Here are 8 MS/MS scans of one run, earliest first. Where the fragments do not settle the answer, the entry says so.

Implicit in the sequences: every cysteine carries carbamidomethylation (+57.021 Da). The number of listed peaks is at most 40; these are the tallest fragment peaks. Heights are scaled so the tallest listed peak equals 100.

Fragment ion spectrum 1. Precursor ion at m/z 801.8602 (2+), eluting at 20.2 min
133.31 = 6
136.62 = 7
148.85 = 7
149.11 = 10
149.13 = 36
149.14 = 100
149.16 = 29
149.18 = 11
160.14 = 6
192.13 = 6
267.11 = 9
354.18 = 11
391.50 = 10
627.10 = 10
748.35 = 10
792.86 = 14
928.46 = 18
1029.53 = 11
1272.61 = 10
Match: EHVM[Oxidation]NEVDTNKDR - weak
Observed mass: 1601.706 Da
Interpreted peaks:
133.31 = 6 "none"
136.62 = 7 "none"
148.85 = 7 "none"
149.11 = 10 "none"
149.13 = 36 "none"
149.14 = 100 "none"
149.16 = 29 "none"
149.18 = 11 "none"
160.14 = 6 "none"
192.13 = 6 "none"
267.11 = 9 "b2"
354.18 = 11 "none"
391.50 = 10 "none"
627.10 = 10 "none"
748.35 = 10 "y6"
792.86 = 14 "precursor-H2O++"
928.46 = 18 "none"
1029.53 = 11 "none"
1272.61 = 10 "y11-CH4SO"

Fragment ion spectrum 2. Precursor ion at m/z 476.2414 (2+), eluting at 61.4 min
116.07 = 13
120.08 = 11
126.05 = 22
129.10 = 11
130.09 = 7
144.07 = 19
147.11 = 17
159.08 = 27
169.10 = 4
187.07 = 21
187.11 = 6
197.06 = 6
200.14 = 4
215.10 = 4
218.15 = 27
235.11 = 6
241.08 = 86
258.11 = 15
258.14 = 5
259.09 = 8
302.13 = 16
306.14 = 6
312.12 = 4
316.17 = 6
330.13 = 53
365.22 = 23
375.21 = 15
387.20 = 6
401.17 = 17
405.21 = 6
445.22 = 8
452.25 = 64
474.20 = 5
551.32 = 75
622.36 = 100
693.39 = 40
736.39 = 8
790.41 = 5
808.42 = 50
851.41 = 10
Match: [Acetyl]-TDAAVSFAK - very strong
Backbone bonds with an ion: 8 of 8
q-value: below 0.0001
Protein's organism: Homo sapiens
Observed mass: 950.468 Da
Order not shown by the fragments: none
Interpreted peaks:
116.07 = 13 "a1"
120.08 = 11 "imm. F"
126.05 = 22 "none"
129.10 = 11 "y1-H2O"
130.09 = 7 "y1-NH3"
144.07 = 19 "b1"
147.11 = 17 "y1"
159.08 = 27 "internal DA-CO"
169.10 = 4 "internal VS-H2O"
187.07 = 21 "internal DA"
187.11 = 6 "internal VS"
197.06 = 6 "none"
200.14 = 4 "y2-H2O"
215.10 = 4 "none"
218.15 = 27 "y2"
235.11 = 6 "internal SF"
241.08 = 86 "b2-H2O"
258.11 = 15 "internal DAA"
258.14 = 5 "internal AVS"
259.09 = 8 "b2"
302.13 = 16 "a3"
306.14 = 6 "internal SFA"
312.12 = 4 "b3-H2O"
316.17 = 6 "none"
330.13 = 53 "b3"
365.22 = 23 "y3"
375.21 = 15 "none"
387.20 = 6 "none"
401.17 = 17 "b4"
405.21 = 6 "internal AVSF"
445.22 = 8 "none"
452.25 = 64 "y4"
474.20 = 5 "none"
551.32 = 75 "y5"
622.36 = 100 "y6"
693.39 = 40 "y7"
736.39 = 8 "none"
790.41 = 5 "y8-H2O"
808.42 = 50 "y8"
851.41 = 10 "none"

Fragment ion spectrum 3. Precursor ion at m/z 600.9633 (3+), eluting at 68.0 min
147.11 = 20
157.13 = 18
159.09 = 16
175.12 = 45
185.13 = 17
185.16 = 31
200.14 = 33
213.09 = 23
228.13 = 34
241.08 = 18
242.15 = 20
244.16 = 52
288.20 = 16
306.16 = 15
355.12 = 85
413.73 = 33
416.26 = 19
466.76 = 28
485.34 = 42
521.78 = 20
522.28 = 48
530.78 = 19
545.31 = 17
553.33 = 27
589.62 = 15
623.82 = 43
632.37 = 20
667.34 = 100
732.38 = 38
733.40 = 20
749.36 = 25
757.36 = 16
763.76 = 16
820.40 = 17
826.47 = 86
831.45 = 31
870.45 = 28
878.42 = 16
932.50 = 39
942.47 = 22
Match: [Gln->pyro-Glu]-QENLSWQHELHQLR - very strong
Backbone bonds with an ion: 10 of 13
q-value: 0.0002
Protein's organism: Homo sapiens
Observed mass: 1799.868 Da
Order not shown by the fragments: Q1-E2, H8-L10
Interpreted peaks:
147.11 = 20 "none"
157.13 = 18 "none"
159.09 = 16 "imm. W"
175.12 = 45 "y1"
185.13 = 17 "none"
185.16 = 31 "none"
200.14 = 33 "internal NL-CO"
213.09 = 23 "a2"
228.13 = 34 "internal NL"
241.08 = 18 "b2"
242.15 = 20 "internal QL"
244.16 = 52 "none"
288.20 = 16 "y2"
306.16 = 15 "none"
355.12 = 85 "b3"
413.73 = 33 "none"
416.26 = 19 "y3"
466.76 = 28 "y7++"
485.34 = 42 "none"
521.78 = 20 "y8-H2O++"
522.28 = 48 "y8-NH3++"
530.78 = 19 "y8++"
545.31 = 17 "none"
553.33 = 27 "y4"
589.62 = 15 "none"
623.82 = 43 "y9++"
632.37 = 20 "none"
667.34 = 100 "y10++"
732.38 = 38 "none"
733.40 = 20 "none"
749.36 = 25 "none"
757.36 = 16 "b12++"
763.76 = 16 "none"
820.40 = 17 "none"
826.47 = 86 "none"
831.45 = 31 "none"
870.45 = 28 "none"
878.42 = 16 "none"
932.50 = 39 "y7"
942.47 = 22 "none"

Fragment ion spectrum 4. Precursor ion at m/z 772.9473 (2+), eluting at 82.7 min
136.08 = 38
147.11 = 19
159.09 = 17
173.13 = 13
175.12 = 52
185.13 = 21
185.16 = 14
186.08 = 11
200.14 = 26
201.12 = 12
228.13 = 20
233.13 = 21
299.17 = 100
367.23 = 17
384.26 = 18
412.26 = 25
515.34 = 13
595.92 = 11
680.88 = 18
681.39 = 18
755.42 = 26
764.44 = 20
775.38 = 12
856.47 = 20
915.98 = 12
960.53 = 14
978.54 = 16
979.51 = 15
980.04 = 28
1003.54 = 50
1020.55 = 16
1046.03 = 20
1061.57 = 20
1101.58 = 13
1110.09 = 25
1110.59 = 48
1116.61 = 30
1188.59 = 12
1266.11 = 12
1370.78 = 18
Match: LANILFTQELARR - very strong
Backbone bonds with an ion: 6 of 12
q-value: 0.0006
Protein's organism: Homo sapiens
Observed mass: 1543.880 Da
Order not shown by the fragments: L1-A2, F6-E9, L10-R12
Interpreted peaks:
136.08 = 38 "none"
147.11 = 19 "none"
159.09 = 17 "none"
173.13 = 13 "none"
175.12 = 52 "y1"
185.13 = 21 "b2"
185.16 = 14 "none"
186.08 = 11 "none"
200.14 = 26 "internal NI-CO"
201.12 = 12 "none"
228.13 = 20 "internal NI"
233.13 = 21 "none"
299.17 = 100 "b3"
367.23 = 17 "none"
384.26 = 18 "a4"
412.26 = 25 "b4"
515.34 = 13 "y4"
595.92 = 11 "none"
680.88 = 18 "y11++"
681.39 = 18 "y11++ iso1"
755.42 = 26 "y6-NH3"
764.44 = 20 "precursor-NH3++"
775.38 = 12 "none"
856.47 = 20 "y7-NH3"
915.98 = 12 "none"
960.53 = 14 "none"
978.54 = 16 "none"
979.51 = 15 "none"
980.04 = 28 "none"
1003.54 = 50 "y8-NH3"
1020.55 = 16 "y8"
1046.03 = 20 "none"
1061.57 = 20 "none"
1101.58 = 13 "none"
1110.09 = 25 "none"
1110.59 = 48 "none"
1116.61 = 30 "y9-NH3"
1188.59 = 12 "none"
1266.11 = 12 "none"
1370.78 = 18 "b12"

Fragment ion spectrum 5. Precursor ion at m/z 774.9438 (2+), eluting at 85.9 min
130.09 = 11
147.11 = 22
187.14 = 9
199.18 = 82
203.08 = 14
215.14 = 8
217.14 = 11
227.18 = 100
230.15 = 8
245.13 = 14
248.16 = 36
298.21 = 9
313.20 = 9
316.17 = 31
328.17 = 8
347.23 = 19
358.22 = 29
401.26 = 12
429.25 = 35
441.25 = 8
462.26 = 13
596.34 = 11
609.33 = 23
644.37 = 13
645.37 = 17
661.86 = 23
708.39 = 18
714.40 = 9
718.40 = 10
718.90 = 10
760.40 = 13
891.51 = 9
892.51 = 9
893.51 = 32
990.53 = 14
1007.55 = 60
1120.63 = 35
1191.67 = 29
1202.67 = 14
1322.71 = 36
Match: ILMAINGKVFDVTK - very strong
Backbone bonds with an ion: 12 of 13
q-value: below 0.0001
Protein's organism: Homo sapiens
Observed mass: 1547.873 Da
Order not shown by the fragments: G7-K8
Interpreted peaks:
130.09 = 11 "y1-NH3"
147.11 = 22 "y1"
187.14 = 9 "none"
199.18 = 82 "a2"
203.08 = 14 "internal MA"
215.14 = 8 "none"
217.14 = 11 "internal LM-CO"
227.18 = 100 "b2"
230.15 = 8 "y2-H2O"
245.13 = 14 "internal LM"
248.16 = 36 "y2"
298.21 = 9 "none"
313.20 = 9 "none"
316.17 = 31 "internal LMA"
328.17 = 8 "none"
347.23 = 19 "y3"
358.22 = 29 "b3"
401.26 = 12 "a4"
429.25 = 35 "b4"
441.25 = 8 "none"
462.26 = 13 "y4"
596.34 = 11 "y11++"
609.33 = 23 "y5"
644.37 = 13 "none"
645.37 = 17 "none"
661.86 = 23 "y12++"
708.39 = 18 "y6"
714.40 = 9 "none"
718.40 = 10 "y13++"
718.90 = 10 "y13++ iso1"
760.40 = 13 "none"
891.51 = 9 "none"
892.51 = 9 "none"
893.51 = 32 "y8"
990.53 = 14 "y9-NH3"
1007.55 = 60 "y9"
1120.63 = 35 "y10"
1191.67 = 29 "y11"
1202.67 = 14 "b11"
1322.71 = 36 "y12"

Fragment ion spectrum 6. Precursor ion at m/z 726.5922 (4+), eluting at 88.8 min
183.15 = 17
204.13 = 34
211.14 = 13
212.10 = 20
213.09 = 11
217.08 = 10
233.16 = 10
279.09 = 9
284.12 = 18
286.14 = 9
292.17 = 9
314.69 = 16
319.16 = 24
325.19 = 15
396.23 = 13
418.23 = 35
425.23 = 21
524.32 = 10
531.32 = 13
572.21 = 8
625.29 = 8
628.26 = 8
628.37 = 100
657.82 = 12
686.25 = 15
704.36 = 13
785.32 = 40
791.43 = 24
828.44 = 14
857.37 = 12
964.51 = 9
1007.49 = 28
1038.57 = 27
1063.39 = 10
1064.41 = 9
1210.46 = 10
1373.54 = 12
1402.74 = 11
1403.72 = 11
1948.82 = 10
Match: GTHM[Oxidation]ENVYDFYKPNLASEYPIVDGK - very strong
Backbone bonds with an ion: 13 of 24
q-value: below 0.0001
Protein's organism: Homo sapiens
Observed mass: 2902.340 Da
Order not shown by the fragments: G1-E5, Y8-F10, P13-A16, S17-E18, G24-K25
Interpreted peaks:
183.15 = 17 "internal PI-CO"
204.13 = 34 "y2"
211.14 = 13 "internal PI"
212.10 = 20 "internal PN"
213.09 = 11 "b4-H2O++"
217.08 = 10 "internal SE"
233.16 = 10 "none"
279.09 = 9 "internal YD"
284.12 = 18 "none"
286.14 = 9 "none"
292.17 = 9 "internal YK"
314.69 = 16 "y6++"
319.16 = 24 "y3"
325.19 = 15 "internal PNL"
396.23 = 13 "y7++"
418.23 = 35 "y4"
425.23 = 21 "none"
524.32 = 10 "none"
531.32 = 13 "y5"
572.21 = 8 "b5"
625.29 = 8 "none"
628.26 = 8 "none"
628.37 = 100 "y6"
657.82 = 12 "none"
686.25 = 15 "b6"
704.36 = 13 "none"
785.32 = 40 "b7"
791.43 = 24 "y7"
828.44 = 14 "none"
857.37 = 12 "none"
964.51 = 9 "none"
1007.49 = 28 "y9"
1038.57 = 27 "none"
1063.39 = 10 "none"
1064.41 = 9 "none"
1210.46 = 10 "b10"
1373.54 = 12 "b11"
1402.74 = 11 "y13"
1403.72 = 11 "none"
1948.82 = 10 "none"

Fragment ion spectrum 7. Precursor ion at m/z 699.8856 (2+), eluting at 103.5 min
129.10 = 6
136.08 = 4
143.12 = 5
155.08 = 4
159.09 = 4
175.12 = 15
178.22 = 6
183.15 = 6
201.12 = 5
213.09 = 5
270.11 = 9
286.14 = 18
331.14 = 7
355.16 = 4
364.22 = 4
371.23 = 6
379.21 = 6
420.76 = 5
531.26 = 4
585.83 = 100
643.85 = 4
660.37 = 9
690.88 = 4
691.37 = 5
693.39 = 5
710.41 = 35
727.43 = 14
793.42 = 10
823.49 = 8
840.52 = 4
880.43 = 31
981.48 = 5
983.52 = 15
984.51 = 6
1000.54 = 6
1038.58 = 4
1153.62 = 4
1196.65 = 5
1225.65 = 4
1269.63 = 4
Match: LDGLCIPLRWR - very strong
Backbone bonds with an ion: 6 of 10
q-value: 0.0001
Protein's organism: Homo sapiens
Observed mass: 1397.757 Da
Order not shown by the fragments: L1-D2, L4-C5, P7-R9
Interpreted peaks:
129.10 = 6 "none"
136.08 = 4 "none"
143.12 = 5 "none"
155.08 = 4 "none"
159.09 = 4 "imm. W"
175.12 = 15 "y1"
178.22 = 6 "none"
183.15 = 6 "none"
201.12 = 5 "a2"
213.09 = 5 "none"
270.11 = 9 "none"
286.14 = 18 "b3"
331.14 = 7 "internal GLC"
355.16 = 4 "none"
364.22 = 4 "y5++"
371.23 = 6 "none"
379.21 = 6 "none"
420.76 = 5 "y6++"
531.26 = 4 "none"
585.83 = 100 "y9++"
643.85 = 4 "none"
660.37 = 9 "none"
690.88 = 4 "precursor-H2O++"
691.37 = 5 "precursor-NH3++"
693.39 = 5 "none"
710.41 = 35 "y5-NH3"
727.43 = 14 "y5"
793.42 = 10 "none"
823.49 = 8 "y6-NH3"
840.52 = 4 "y6"
880.43 = 31 "none"
981.48 = 5 "none"
983.52 = 15 "y7-NH3"
984.51 = 6 "none"
1000.54 = 6 "none"
1038.58 = 4 "b9"
1153.62 = 4 "y9-NH3"
1196.65 = 5 "none"
1225.65 = 4 "none"
1269.63 = 4 "none"
Probable second peptide in the scan: GPDFTPAFADFGR (2+, m/z 699.33): b2 155.08, b3 270.11, y3 379.21, y8 880.43, y9 981.48

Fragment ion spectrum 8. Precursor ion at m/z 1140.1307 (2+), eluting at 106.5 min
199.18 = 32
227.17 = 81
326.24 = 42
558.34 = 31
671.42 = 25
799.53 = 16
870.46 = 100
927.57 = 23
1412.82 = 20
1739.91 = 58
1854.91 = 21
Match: LLVVDPETDEQLQKLGVQVR - strong
Backbone bonds with an ion: 6 of 19
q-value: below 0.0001
Protein's organism: Homo sapiens
Observed mass: 2278.247 Da
Order not shown by the fragments: V4-D5, P6-L12, Q13-K14, G16-R20
Interpreted peaks:
199.18 = 32 "a2"
227.17 = 81 "b2"
326.24 = 42 "b3"
558.34 = 31 "y5"
671.42 = 25 "y6"
799.53 = 16 "none"
870.46 = 100 "y15++"
927.57 = 23 "y8"
1412.82 = 20 "none"
1739.91 = 58 "y15"
1854.91 = 21 "none"

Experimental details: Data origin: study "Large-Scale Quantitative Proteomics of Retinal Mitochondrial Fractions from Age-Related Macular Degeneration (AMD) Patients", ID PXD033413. The biological source of the sample is Homo sapiens. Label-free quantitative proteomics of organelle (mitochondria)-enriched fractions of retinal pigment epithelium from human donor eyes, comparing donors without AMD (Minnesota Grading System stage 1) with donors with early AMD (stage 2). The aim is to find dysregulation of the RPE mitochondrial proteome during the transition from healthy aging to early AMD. Conditions of this sample: material: retinal pigment epithelium, organelle-enriched fraction; clinical group: no AMD (Minnesota Grading System stage 1). Digestion: trypsin. The spectra were recorded on Orbitrap Fusion Lumos.